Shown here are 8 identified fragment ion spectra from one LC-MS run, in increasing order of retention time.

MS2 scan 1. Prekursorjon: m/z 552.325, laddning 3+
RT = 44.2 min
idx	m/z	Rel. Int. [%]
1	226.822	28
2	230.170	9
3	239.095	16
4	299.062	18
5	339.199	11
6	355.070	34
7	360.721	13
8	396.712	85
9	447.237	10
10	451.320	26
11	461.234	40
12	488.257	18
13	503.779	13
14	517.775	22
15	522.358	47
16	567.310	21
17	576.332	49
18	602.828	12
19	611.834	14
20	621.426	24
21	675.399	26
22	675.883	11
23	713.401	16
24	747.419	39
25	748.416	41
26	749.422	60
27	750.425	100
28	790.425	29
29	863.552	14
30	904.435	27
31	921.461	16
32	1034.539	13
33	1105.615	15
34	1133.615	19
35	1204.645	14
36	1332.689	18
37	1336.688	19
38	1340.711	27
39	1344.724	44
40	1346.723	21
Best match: (+304.21)-TRDN(+0.98)EIVAK(+304.21)
P(correct): 0.99
Assigned peaks:
b3²⁺: 339.199
b4²⁺: 396.712
y1: 451.320
b5²⁺: 461.234
b6²⁺: 517.775
y2: 522.358
b7²⁺: 567.310
b8²⁺: 602.828
y3: 621.426
y5: 863.552
b5-NH3: 904.435
b5: 921.461
b6: 1034.539
a7: 1105.615
b7: 1133.615
b8: 1204.645

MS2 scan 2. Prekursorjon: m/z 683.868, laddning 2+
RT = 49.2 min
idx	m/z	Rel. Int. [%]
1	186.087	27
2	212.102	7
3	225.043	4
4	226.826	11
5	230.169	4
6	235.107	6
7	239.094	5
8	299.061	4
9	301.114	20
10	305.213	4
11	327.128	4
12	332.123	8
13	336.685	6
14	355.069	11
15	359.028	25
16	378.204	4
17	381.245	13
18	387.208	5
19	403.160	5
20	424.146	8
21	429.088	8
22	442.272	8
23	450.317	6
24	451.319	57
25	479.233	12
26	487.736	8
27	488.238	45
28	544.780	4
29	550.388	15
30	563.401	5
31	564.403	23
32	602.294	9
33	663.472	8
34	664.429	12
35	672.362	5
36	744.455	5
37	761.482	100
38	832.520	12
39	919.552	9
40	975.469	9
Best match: NADFSAPNVK(+304.21)
P(correct): 0.99
Assigned peaks:
b2: 186.087
internal PN: 212.102
internal FS: 235.107
b3: 301.114
intact tag: 305.213
y1: 451.319
y2: 550.388
y3: 664.429
y4-NH3: 744.455
y4: 761.482
y5: 832.520
y6: 919.552

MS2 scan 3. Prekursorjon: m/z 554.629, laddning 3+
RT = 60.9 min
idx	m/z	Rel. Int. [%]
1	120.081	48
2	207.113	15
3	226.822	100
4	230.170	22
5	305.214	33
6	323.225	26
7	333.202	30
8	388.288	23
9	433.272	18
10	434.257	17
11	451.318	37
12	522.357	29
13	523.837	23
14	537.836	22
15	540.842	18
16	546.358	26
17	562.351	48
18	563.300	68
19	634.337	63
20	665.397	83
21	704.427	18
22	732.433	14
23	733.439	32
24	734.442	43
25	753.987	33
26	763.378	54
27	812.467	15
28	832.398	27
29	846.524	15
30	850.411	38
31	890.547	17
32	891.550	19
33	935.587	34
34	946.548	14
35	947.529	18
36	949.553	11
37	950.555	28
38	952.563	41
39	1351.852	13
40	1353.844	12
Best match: (+304.21)-EEAESFMT(-18.01)K(+304.21)
P(correct): 0.90
Assigned peaks:
imm(F): 120.081
intact tag: 305.214
y3²⁺: 333.202
b1: 434.257
y1: 451.318
b2: 563.300
b3: 634.337
y3: 665.397
b4: 763.378
y4: 812.467
b5-H2O: 832.398
b5: 850.411

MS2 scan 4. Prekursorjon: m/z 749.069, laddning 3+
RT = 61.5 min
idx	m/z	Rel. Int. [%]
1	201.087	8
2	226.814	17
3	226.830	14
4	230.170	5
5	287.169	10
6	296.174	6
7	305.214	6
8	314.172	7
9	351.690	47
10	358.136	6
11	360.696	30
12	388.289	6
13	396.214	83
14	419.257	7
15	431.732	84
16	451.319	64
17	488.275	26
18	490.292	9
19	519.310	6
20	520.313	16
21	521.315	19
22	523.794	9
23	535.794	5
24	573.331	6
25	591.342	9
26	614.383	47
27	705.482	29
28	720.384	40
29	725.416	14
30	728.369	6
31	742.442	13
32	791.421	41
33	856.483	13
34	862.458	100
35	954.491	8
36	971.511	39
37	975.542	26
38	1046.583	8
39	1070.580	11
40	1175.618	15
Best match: (+304.21)-NATEAALAEVN(+0.98)NQYK(+304.21)
P(correct): 0.95
Assigned peaks:
internal EA: 201.087
intact tag: 305.214
internal LAE: 314.172
internal N(+0.98)NQ: 358.136
b1: 419.257
y1: 451.319
b2: 490.292
y6²⁺: 535.794
b3-H2O: 573.331
b3: 591.342
y2: 614.383
b4: 720.384
y3-NH3: 725.416
y3: 742.442
b5: 791.421
y4: 856.483
b6: 862.458
y5-NH3: 954.491
y5: 971.511
b7: 975.542
b8: 1046.583
y6: 1070.580
b9: 1175.618

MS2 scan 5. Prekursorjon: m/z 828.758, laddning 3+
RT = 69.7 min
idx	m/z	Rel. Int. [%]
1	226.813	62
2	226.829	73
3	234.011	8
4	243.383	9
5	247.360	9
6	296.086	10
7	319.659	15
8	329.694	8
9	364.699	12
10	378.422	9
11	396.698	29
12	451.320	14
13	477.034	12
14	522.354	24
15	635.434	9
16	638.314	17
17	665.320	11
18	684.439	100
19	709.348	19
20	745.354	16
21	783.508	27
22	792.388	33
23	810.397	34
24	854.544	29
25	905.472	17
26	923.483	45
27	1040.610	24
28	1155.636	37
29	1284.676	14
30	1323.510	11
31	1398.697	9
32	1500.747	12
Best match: (+304.21)-EGM(+15.99)ATIYNEN(+0.98)GEAVPVTVLR
P(correct): 0.99
Assigned peaks:
b3: 638.314
y6: 684.439
b4: 709.348
y7: 783.508
b5-H2O: 792.388
b5: 810.397
y8: 854.544
b6-H2O: 905.472
b6: 923.483
y10: 1040.610
y11: 1155.636
y12: 1284.676

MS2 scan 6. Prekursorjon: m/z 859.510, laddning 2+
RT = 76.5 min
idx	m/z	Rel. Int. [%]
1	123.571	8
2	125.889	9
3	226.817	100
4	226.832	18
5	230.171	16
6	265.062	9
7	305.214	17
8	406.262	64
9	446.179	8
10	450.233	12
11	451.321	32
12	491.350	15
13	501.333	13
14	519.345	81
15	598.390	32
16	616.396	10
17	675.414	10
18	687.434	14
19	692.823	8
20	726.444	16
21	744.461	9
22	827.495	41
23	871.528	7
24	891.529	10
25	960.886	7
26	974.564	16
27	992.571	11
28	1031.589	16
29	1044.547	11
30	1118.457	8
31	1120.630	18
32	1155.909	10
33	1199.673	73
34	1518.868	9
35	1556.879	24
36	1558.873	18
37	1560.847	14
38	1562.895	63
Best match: (+304.21)-TLPAGFTQFK(+304.21)
P(correct): 0.99
Assigned peaks:
intact tag: 305.214
b1: 406.262
y1: 451.321
a2: 491.350
b2-H2O: 501.333
b2: 519.345
y2: 598.390
b3: 616.396
b4: 687.434
y3: 726.444
b5: 744.461
y4: 827.495
b6: 891.529
y5: 974.564
b7: 992.571
y6: 1031.589
b8: 1120.630
y8: 1199.673

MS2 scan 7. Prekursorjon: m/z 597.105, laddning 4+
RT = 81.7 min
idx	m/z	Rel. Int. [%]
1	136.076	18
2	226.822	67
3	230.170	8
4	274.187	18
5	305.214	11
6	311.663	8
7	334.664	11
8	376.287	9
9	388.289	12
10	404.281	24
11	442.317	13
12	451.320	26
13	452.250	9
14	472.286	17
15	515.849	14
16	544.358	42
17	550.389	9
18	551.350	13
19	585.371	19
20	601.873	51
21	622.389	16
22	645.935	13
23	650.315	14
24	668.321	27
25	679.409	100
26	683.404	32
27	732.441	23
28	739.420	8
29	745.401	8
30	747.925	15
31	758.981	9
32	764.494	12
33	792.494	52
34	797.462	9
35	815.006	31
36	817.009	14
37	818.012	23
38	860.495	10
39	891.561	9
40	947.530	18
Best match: (+304.21)-VFAGIVEYN(+0.98)GFK(+304.21)K(+304.21)
P(correct): 0.99
Assigned peaks:
imm(Y): 136.076
intact tag: 305.214
a1: 376.287
b1: 404.281
y2²⁺: 442.317
y1: 451.320
y3²⁺: 515.849
y4²⁺: 544.358
b2: 551.350
y5²⁺: 601.873
b3: 622.389
b4: 679.409
y6²⁺: 683.404
y7²⁺: 747.925
a5: 764.494
b5: 792.494
y8²⁺: 797.462
b6: 891.561

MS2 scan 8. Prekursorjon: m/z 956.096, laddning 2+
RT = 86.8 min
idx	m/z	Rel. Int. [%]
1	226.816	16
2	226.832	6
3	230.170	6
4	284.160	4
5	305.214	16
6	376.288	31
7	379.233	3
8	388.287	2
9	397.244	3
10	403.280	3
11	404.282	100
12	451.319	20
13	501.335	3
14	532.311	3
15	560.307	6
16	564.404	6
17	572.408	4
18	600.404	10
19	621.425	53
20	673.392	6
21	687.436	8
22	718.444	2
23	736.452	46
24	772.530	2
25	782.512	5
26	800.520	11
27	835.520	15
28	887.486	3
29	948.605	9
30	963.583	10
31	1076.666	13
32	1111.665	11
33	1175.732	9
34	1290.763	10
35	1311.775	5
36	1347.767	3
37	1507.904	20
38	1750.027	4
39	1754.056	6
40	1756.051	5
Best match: (+304.21)-VPVSIYLVN(+0.98)GIK(+304.21)
P(correct): 0.99
Assigned peaks:
internal PVS: 284.160
intact tag: 305.214
a1: 376.288
internal PVSI: 397.244
b1: 404.282
y1: 451.319
b2: 501.335
internal PVSIY: 560.307
y2: 564.404
a3: 572.408
b3: 600.404
y3: 621.425
internal PVSIYL: 673.392
b4: 687.436
y4-H2O: 718.444
y4: 736.452
a5: 772.530
b5-H2O: 782.512
b5: 800.520
y5: 835.520
y6: 948.605
b6: 963.583
b7: 1076.666
y7: 1111.665
b8: 1175.732
b9: 1290.763
y9: 1311.775
y11: 1507.904

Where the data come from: Digestion of the proteins employed trypsin. Note that the instrument was Orbitrap Fusion Lumos.